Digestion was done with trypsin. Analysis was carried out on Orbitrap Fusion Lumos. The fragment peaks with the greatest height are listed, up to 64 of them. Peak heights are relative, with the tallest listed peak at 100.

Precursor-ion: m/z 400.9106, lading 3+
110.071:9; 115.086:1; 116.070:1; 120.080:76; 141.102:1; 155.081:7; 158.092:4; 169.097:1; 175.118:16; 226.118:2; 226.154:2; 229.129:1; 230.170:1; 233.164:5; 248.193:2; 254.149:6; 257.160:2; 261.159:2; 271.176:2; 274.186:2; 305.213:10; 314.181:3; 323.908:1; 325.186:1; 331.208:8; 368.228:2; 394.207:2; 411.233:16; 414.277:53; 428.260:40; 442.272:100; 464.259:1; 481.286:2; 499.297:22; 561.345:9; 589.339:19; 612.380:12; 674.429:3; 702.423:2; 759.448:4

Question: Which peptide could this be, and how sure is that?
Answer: [TMTpro]-HFLAPGVR - 0.99

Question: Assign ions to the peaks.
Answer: 175.12 (y1), 274.19 (y2), 331.21 (y3), 428.26 (y4), 499.30 (y5), 612.38 (y6), 759.45 (y7), 442.27 (b1), 589.34 (b2), 702.42 (b3), 158.09 (y1-NH3), 257.16 (y2-NH3), 314.18 (y3-NH3), 411.23 (y4-NH3), 414.28 (a1), 561.35 (a2), 674.43 (a3), 141.10 (AP-CO internal), 155.08 (PG internal), 169.10 (AP internal), 226.12 (APG internal), 233.16 (FL-CO internal), 254.15 (PGV internal), 261.16 (FL internal), 325.19 (APGV internal), 110.07 (Imm-H), 120.08 (Imm-F), 305.21 (cleaved tag)

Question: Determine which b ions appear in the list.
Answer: b1, b2 and b3.

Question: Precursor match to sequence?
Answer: Against the calculated m/z of 400.9106, the error is 0.0 ppm.

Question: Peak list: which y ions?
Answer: y1, y2, y3, y4, y5, y6 and y7.